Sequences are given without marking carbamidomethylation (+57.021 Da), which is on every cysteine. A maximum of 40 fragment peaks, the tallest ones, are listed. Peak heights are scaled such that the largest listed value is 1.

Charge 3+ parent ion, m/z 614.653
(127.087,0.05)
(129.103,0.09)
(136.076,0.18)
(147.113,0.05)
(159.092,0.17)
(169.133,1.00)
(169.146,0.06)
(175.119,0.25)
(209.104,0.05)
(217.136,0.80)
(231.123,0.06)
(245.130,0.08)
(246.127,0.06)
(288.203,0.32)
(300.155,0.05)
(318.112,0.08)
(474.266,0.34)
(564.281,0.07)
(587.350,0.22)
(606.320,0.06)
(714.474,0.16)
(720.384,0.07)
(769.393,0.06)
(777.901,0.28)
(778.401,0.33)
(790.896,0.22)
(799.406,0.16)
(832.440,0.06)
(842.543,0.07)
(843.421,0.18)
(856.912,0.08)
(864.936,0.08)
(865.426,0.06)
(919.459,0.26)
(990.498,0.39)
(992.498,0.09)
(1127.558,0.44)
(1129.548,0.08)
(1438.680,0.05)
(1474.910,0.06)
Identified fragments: 175.12 y1; 288.20 y2; 474.27 y4; 587.35 y5; 832.44 y7; 919.46 y8; 990.50 y9; 1127.56 y10; 564.28 y10^2+; 720.38 y13^2+; 777.90 y14^2+; 843.42 y15^2+; 769.39 y14-NH3^2+; 992.50 b9-H2O; 129.10 a1; 209.10 internal HA; 217.14 internal ML-CO; 245.13 internal ML; 300.16 internal DAL; 318.11 internal MDA; 778.40 y14^2+ iso1
What it could be:
* [+43.0058]-LMDALKHASNMLGELR, probability 0.99
Modified residues: carbamylation on the N-terminus; Calculated monoisotopic mass: 1840.9288 Da; Intensity explained: 63%; Cleavages seen: 11 of 15; Source protein: Vacuolar protein sorting-associated protein 35 (VPS35, Q96QK1); Residues: 39-54; Order not shown by the fragments: A4-K6, N10-M11, G13-E14

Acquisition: Sample: Homo sapiens. Sample conditions: strain: LoVo. Proteolysis: trypsin. Fragmentation = HCD.